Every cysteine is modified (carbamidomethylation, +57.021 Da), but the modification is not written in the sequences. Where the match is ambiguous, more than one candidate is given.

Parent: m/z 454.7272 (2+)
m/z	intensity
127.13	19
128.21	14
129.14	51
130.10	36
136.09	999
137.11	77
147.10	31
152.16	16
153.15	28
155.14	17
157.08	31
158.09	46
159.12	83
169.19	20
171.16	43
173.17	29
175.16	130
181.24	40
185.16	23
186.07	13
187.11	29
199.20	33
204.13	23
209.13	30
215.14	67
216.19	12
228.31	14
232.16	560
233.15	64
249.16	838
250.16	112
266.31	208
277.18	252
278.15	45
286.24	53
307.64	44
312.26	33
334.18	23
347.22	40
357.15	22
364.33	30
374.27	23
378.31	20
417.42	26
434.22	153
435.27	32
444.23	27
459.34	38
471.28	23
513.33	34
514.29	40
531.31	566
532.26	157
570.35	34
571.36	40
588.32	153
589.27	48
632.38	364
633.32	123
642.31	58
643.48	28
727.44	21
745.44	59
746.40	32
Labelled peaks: 175.16 is y1, 232.16 is y2, 347.22 is y3, 434.22 is y4, 531.31 is y5, 266.31 is y5 2+, 632.38 is y6, 745.44 is y7, 277.18 is b2, 158.09 is y1-NH3, 215.14 is y2-NH3, 513.33 is y5-H2O, 514.29 is y5-NH3, 727.44 is y7-H2O, 249.16 is a2, 435.27 is y4 isotope, 532.26 is y5 isotope, 633.32 is y6 isotope, 746.40 is y7 isotope
Match: YLTPSDGR [0.99]
Modifications: none
Elemental formula: C39H61N11O14
Theoretical neutral mass: 907.4399 Da
Error: -0.1 ppm
Backbone bonds with an ion: 7 of 7

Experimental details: This sample is of Flavobacterium sp. 316 origin. Peptides were produced with trypsin as the protease. The experiment used Orbitrap Fusion ETD as its mass spectrometer. Expect fragment mass errors of up to 0.5 m/z.